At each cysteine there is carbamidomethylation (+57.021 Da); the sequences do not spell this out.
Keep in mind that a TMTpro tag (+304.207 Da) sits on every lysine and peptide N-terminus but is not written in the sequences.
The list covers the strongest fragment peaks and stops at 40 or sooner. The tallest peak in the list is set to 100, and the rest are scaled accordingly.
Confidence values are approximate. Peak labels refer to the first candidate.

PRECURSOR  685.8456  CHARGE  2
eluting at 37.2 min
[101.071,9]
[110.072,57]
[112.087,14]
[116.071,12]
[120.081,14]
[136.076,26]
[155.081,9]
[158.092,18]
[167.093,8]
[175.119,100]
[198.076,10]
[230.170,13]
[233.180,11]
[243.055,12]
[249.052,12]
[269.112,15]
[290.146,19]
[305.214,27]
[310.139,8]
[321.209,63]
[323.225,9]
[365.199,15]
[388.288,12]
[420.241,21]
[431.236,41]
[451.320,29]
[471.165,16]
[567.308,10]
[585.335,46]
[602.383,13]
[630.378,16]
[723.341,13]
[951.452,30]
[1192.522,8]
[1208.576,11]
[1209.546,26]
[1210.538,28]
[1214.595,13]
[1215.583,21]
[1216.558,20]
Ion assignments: {"112.087": "imm(R-NH3)", "120.081": "imm(F)", "158.092": "y1-NH3+", "175.119": "y1+", "290.146": "y2+", "305.214": "cleaved tag", "420.241": "b1+", "567.308": "b2+", "951.452": "y9+"}
Suggested sequence: DFVASGAEDR
Certainty: 90%
Modified residues: only the fixed ones
Chemical formula: C52[13C]7H92N14[15N]2O21
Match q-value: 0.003
Source protein: F-box/WD repeat-containing protein 5 (FBXW5, Q969U6)
Organism: Homo sapiens
Observed mass: 1369.677 Da
Order not shown by the fragments: V3-E8

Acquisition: Organism of origin: Homo sapiens. Conditions of this sample: strain: HEK293; material: cells; fraction: 2. Enzymatic digestion was performed using trypsin. Run on Q Exactive, fragmented with HCD.